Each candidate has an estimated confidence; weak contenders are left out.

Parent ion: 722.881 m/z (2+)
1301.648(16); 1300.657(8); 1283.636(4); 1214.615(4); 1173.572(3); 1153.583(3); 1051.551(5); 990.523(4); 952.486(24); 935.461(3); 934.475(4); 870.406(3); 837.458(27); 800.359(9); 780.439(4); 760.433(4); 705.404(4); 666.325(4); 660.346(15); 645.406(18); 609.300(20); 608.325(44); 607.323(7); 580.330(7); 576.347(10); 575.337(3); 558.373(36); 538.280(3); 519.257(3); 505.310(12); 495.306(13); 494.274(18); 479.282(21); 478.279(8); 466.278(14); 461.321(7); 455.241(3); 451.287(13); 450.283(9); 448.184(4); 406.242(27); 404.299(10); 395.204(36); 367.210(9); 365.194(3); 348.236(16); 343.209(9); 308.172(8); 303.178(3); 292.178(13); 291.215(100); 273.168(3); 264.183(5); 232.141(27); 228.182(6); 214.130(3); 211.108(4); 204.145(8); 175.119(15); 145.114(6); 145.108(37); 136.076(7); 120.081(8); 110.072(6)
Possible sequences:
1. (+144.10)-FYTEDSPGLK(+144.10) - very high
Elemental formula: C61[13C]6H101N13[15N]2O20
Theoretical neutral mass: 1443.7489 Da
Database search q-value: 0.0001
Protein: Protein transport protein Sec61 subunit beta (Sec61b, Q9CQS8)
Position in protein: 58-67
Organism: Mus musculus
Order not shown by the fragments: T3-E4
Fragment annotation: immonium F (120.081) | immonium Y (136.076) | whole tag (145.108) | a1 (264.183) | y1 (291.215) | b1 (292.178) | y2 (404.299) | b2 (455.241) | y3 (461.321) | b3-H2O (538.280) | y4 (558.373) | y5 (645.406) | y6 (760.433) | b5 (800.359) | y8 (990.523) | y9 (1153.583)

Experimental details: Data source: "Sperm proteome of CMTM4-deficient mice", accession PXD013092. Taxon: Mus musculus. Recorded for this sample: material: sperm; itraq mix: Cmtm4 knockout and wild type. Enzyme used for proteolysis: trypsin. Instrument used: Q Exactive.